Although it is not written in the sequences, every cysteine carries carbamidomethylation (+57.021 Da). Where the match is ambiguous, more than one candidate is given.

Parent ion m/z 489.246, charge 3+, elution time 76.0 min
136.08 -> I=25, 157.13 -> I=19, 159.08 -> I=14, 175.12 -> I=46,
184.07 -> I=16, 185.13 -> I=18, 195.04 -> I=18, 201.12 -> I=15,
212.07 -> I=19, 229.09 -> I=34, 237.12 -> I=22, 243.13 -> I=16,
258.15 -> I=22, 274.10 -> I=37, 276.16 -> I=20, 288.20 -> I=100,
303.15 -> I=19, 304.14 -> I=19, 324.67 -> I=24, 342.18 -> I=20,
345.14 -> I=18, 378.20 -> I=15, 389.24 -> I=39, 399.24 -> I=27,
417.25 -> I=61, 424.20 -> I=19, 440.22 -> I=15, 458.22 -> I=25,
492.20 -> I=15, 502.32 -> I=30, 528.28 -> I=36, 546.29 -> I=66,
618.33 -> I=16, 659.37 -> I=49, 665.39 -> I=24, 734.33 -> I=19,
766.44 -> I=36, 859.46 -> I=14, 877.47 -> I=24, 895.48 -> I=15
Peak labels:
- y1, 175.12
- b2-NH3, 212.07
- b2, 229.09
- internal LE, 243.13
- y2, 288.20
- b3, 342.18
- y3-H2O, 399.24
- y3, 417.25
- y4-H2O, 528.28
- y4, 546.29
- y5, 659.37
Possible peptides:
#1 NNLLQAELEELR + an aluminium ion in place of three protons (+23.958 Da) (site open) 90%
Measured neutral mass: 1464.716 Da

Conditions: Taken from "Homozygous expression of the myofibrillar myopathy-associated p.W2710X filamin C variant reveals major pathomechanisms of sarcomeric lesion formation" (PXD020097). The sample comes from Mus musculus. Sample details: material: soleus muscle fiber sarcoplasm, laser-microdissected; extract: tryptic digest. The peptides come from proteins digested with trypsin. Instrument: Q Exactive.